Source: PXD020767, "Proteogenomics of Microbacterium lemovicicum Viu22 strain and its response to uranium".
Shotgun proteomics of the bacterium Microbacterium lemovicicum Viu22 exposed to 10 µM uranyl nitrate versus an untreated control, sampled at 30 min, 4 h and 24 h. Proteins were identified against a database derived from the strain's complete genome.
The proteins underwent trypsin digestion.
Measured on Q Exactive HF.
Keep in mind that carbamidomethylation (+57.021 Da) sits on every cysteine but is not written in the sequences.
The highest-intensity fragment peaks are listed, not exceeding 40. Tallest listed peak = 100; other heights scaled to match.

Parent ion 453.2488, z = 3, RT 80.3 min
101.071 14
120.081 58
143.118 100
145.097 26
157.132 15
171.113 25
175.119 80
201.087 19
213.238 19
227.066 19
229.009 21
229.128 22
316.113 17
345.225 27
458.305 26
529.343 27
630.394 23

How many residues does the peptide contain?
A total of 13 residues.

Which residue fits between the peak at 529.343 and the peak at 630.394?
The spacing comes out at 101.051. That corresponds to threonine (T), residue mass 101.048.

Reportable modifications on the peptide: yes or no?
No modifications to list.

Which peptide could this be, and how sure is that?
1. AVEDEAITALVAR - confident

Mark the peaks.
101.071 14 ?
120.081 58 ?
143.118 100 a2+
145.097 26 ?
157.132 15 ?
171.113 25 b2+
175.119 80 y1+
201.087 19 int. EA
213.238 19 ?
227.066 19 ?
229.009 21 ?
229.128 22 y2-NH3+
316.113 17 int. DEA
345.225 27 y3+
458.305 26 y4+
529.343 27 y5+
630.394 23 y6+